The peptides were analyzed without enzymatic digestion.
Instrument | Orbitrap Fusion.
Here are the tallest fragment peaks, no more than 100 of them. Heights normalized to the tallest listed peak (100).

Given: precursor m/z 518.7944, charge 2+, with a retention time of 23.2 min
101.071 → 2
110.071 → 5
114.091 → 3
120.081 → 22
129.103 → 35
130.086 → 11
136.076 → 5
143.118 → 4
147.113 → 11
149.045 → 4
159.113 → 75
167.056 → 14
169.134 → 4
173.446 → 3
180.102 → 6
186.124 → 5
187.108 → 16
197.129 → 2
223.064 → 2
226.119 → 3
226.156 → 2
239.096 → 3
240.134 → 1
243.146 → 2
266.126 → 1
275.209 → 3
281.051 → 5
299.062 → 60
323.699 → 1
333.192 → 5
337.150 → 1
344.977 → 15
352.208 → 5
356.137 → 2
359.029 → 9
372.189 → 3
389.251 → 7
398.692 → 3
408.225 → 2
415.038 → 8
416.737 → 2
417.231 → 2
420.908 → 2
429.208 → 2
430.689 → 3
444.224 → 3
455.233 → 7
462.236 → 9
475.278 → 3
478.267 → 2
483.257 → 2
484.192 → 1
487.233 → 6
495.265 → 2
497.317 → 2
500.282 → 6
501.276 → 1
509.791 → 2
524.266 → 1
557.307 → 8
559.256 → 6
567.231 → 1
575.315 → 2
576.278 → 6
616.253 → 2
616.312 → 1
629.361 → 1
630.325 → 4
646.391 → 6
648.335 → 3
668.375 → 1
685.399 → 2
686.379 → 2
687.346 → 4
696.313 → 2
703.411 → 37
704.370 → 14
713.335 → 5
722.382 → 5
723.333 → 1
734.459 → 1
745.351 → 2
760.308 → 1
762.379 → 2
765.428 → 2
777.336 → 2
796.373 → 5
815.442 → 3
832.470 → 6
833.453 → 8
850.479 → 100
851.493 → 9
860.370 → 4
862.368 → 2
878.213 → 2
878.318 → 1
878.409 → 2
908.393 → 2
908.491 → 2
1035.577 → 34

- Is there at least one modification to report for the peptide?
  No modifications to list.

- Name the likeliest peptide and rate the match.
  SVFGKENKK
Match confidence: 99%
Alternatives: nothing close

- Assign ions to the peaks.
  {"imm(F)": 120.081, "y1-H2O": 129.103, "y1-NH3": 130.086, "y1": 147.113, "a2": 159.113, "internal GK": 186.124, "b2": 187.108, "internal NK": 243.146, "y2": 275.209, "y5++": 323.699, "internal FGK": 333.192, "y6++": 352.208, "internal KEN": 372.189, "y3": 389.251, "y7-H2O++": 416.737, "y7-NH3++": 417.231, "internal GKEN": 429.208, "internal FGKE": 462.236, "y8++": 475.278, "y4-H2O": 500.282, "precursor-H2O++": 509.791, "y5-NH3": 629.361, "b6-H2O": 630.325, "y5": 646.391, "b6": 648.335, "y6-H2O": 685.399, "y6-NH3": 686.379, "y6": 703.411, "b7-NH3": 745.351, "b7": 762.379, "y7-H2O": 832.470, "y7-NH3": 833.453, "y7": 850.479}

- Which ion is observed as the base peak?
  The peak at m/z 850.479 is the ion y7, which here means the last 7 residues (FGKENKK), charge 1+.

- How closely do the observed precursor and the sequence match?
  By calculation the m/z is 518.7929, which means an error of +2.8 ppm.

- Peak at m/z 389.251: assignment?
  Identity of m/z 389.251: y3 - the last 3 residues (NKK), charge 1+.